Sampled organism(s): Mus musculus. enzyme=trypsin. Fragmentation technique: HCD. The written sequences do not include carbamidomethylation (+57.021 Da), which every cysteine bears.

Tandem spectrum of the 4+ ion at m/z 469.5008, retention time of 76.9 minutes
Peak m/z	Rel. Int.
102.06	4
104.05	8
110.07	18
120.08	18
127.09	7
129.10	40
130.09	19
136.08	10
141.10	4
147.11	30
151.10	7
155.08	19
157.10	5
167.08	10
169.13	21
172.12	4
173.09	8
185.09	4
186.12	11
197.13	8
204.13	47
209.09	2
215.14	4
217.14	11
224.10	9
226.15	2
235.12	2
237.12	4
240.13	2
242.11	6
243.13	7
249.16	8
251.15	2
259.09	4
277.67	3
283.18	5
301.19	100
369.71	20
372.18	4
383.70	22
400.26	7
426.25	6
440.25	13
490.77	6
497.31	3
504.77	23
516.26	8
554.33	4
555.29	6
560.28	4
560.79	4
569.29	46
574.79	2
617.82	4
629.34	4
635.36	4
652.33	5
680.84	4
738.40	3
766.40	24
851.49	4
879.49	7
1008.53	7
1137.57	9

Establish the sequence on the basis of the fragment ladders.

With a charge of 4+, the precursor at m/z 469.5008 amounts to 1873.974 Da as a neutral molecule.

Beginning at water plus a proton (19.018), read the y ions from the C-terminus:
y1 147.11: +128.09 = K
y2 204.13: +57.02 = G
y3 301.19: +97.06 = P
y4 400.26: +99.07 = V
y5 497.31: +97.05 = P
y6 554.33: +57.02 = G
Last y ion to whole peptide (MH+): 1320.65 = a gap that this step does not resolve

b ladder (N-terminus first), start = proton (1.007):
b 516.26: +515.25 = a gap that this step does not resolve
b 629.34: +113.08 = L/I
b 766.40: +137.06 = H
b 879.49: +113.09 = L/I
b 1008.53: +129.04 = E
b 1137.57: +129.04 = E

Given the precursor mass, the b ion at 1137.57 and the y ion at 554.33 break bonds that are 184.09 apart: possibly P + S

That gives {515.25}LHLEE{184.09}GPVPGK; these steps do not settle the rest. Leu and Ile weigh the same, so both are written L.

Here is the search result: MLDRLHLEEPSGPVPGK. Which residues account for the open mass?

515.25 = MLDR (calculated 515.253)
184.09 = PS (calculated 184.085)
Total: 1873.972 Da calculated, 1873.974 Da from the precursor.

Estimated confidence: 0.99
Peak identities:
102.06 immonium E
104.05 immonium M
110.07 immonium H
127.09 int. GP-CO
129.10 y1-H2O
130.09 y1-NH3
147.11 y1
151.10 y3 2+
155.08 int. GP
157.10 int. PS-CO
167.08 int. PS-H2O
169.13 int. PV-CO
185.09 int. PS
186.12 y2-H2O
197.13 int. PV
204.13 y2
215.14 int. LE-CO
217.14 a2
224.10 int. PSG-H2O
242.11 int. PSG
243.13 int. LE
249.16 y5 2+
251.15 int. LH
259.09 int. EE
277.67 y6 2+
283.18 y3-H2O
301.19 y3
369.71 y8 2+
372.18 int. LEE
383.70 b6 2+
400.26 y4
440.25 b7 2+
497.31 y5
504.77 b8 2+
516.26 b4
554.33 y6
555.29 y11 2+
560.28 b9-H2O 2+
560.79 b9-H2O 2+ iso1
569.29 b9 2+
617.82 b10 2+
629.34 b5
652.33 b11-H2O 2+
680.84 b12-H2O 2+
766.40 b6
851.49 a7
879.49 b7
1008.53 b8
1137.57 b9